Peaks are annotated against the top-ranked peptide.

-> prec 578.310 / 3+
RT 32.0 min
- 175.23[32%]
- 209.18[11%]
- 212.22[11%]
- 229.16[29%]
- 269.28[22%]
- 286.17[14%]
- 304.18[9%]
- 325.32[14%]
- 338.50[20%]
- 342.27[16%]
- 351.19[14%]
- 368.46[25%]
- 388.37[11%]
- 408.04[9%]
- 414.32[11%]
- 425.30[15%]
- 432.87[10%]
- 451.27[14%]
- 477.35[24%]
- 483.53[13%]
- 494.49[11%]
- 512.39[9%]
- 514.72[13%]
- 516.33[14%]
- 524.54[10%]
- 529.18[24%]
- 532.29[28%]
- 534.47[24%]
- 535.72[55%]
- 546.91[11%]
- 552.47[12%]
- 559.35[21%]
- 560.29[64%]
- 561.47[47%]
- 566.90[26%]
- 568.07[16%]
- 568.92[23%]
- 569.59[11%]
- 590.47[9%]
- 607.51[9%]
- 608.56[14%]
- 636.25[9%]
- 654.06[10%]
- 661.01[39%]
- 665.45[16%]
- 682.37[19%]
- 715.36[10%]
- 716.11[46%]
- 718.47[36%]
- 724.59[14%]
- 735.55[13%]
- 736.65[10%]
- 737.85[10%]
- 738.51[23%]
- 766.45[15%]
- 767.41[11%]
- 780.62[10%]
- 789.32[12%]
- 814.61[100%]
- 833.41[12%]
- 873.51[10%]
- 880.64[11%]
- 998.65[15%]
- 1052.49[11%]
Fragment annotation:
- 535.72: y14^3
- 718.47: y6-NH3
- 175.23: y1
- 368.46: y6^2
- 998.65: b9
- 286.17: b2
- 724.59: y13^2
- 483.53: y8^2 or y13^3
- 735.55: y6
- 414.32: b3
- 432.87: y7^2
- 607.51: y4
Interpretation: ERQPVTGTEGALYRR (confidence 99%)
Modified residues: none; Elemental formula: C73H121N25O24; Intensity explained: 20%; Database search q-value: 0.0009; Protein match: LIM and cysteine-rich domains protein 1 (Lmcd1, Q8VEE1); Position in protein: 140-154; Neutral mass: 1731.908 Da

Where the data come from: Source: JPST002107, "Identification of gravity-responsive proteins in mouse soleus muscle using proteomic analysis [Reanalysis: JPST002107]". In terms of species, the sample is from Mus musculus. Sample details: strain: C57BL/6J; material: soleus muscle; treatment: spaceflight. Digest: trypsin. The spectra were recorded on LTQ Orbitrap Elite. The fragment scans are low resolution (about ±0.5 m/z).